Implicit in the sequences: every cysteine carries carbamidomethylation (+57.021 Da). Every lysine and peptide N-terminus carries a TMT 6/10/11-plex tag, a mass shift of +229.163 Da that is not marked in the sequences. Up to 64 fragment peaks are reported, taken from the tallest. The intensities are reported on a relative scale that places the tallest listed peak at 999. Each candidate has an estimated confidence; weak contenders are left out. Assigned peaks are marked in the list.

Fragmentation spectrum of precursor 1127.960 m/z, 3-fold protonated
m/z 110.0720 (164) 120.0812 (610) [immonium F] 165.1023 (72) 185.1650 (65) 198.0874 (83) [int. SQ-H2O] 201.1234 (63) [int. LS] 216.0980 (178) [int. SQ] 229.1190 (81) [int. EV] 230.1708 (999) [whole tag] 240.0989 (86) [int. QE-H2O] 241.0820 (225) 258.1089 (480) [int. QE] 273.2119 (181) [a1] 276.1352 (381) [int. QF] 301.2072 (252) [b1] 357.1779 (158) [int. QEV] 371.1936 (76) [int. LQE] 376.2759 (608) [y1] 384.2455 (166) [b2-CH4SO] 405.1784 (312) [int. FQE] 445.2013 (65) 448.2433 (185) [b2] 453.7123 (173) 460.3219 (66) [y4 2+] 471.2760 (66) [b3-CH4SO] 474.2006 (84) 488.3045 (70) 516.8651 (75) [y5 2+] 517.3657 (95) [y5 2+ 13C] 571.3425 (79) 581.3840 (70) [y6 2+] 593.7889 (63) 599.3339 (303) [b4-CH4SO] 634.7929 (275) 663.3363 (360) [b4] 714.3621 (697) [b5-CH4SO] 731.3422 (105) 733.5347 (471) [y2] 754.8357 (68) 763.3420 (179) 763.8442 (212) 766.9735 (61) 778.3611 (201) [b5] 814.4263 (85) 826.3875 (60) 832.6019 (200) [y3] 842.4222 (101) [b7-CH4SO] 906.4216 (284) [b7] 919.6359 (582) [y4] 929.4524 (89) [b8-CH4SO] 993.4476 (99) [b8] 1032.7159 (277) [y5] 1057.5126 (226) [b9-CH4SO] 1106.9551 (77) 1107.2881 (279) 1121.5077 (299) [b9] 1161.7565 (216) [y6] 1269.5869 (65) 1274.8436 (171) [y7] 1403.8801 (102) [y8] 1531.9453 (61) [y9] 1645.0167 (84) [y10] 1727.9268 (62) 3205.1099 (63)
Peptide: AM[+15.9949]SQDGASQFQEVILQELELSVKK (prob. 0.99)
Chemical formula: C140[13C]12H252N33[15N]3O47S
Calculated monoisotopic mass: 3380.8470 Da
Bond coverage: 17 of 23
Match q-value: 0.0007
Source protein: UTP--glucose-1-phosphate uridylyltransferase (Ugp2, Q91ZJ5)
Protein positions: 11-34
Organism: Mus musculus
Precursor neutral mass: 3380.858 Da

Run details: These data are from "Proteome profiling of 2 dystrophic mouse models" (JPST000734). The sample originates from Mus musculus. Experimental condition: strain: C57BL/6 background; material: tibialis anterior muscle; health: mixed: healthy and Duchenne muscular dystrophy models; time: 80 weeks of age; multiplexed genotypes: wild type, mdx, mdx52 (3 mice each); fraction: IEF fraction 39. The digestion used trypsin. Instrument used: Q Exactive. Fragmentation used: HCD.